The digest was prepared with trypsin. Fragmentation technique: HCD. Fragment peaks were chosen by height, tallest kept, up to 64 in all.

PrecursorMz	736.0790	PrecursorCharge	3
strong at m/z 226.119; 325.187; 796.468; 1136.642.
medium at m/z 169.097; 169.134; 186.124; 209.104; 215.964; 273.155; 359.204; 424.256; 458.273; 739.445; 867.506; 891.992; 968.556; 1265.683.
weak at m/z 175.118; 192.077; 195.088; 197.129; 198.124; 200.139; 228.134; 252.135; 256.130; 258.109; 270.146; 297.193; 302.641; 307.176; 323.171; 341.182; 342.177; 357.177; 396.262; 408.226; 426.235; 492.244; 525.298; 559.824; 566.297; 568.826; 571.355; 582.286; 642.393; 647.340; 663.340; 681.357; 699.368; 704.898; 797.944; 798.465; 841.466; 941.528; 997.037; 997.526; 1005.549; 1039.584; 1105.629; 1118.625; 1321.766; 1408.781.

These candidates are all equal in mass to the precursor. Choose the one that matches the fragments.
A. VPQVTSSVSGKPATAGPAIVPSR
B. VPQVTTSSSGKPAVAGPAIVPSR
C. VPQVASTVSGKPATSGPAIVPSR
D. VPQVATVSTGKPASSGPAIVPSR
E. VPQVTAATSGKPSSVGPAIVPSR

A, namely VPQVTSSVSGKPATAGPAIVPSR. Ion matches (b and y): 25 for A, 16 for B, 13 for C, 13 for D and 15 for E.

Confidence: 0.99
Assigned peaks: 1136.642: y(12), 226.119: internal PQ, 325.187: b(3), 796.468: y(8), 739.445: y(7), 359.204: y(3), 867.506: y(9), 186.124: internal GK, 968.556: y(10), 273.155: internal SGK, 458.273: y(4), 169.134: a(2), 891.992: y(19)(2+), 424.256: b(4), 169.097: internal PA, 941.528: y(20)(2+), 197.129: b(2), 1039.584: y(11), 270.146: internal PAT, 571.355: y(5), 175.118: y(1), 198.124: internal PQ-28, 841.466: y(18)(2+), 307.176: b(3)-18, 200.139: internal QV-28, 396.262: a(4), 228.134: internal QV, 568.826: y(12)(2+), 1408.781: y(15), 426.235: internal PQVT, 681.357: b(7)-18, 342.177: y(3)-17, 704.898: y(15)(2+), 642.393: y(6), 1005.549: y(21)(2+), 252.135: internal PAT-18, 297.193: a(3), 559.824: y(12)-18(2+), 797.944: y(17)(2+), 341.182: internal PATA, 525.298: b(5), 1321.766: y(14), 1118.625: y(12)-18, 997.037: y(21)-17(2+), 699.368: b(7)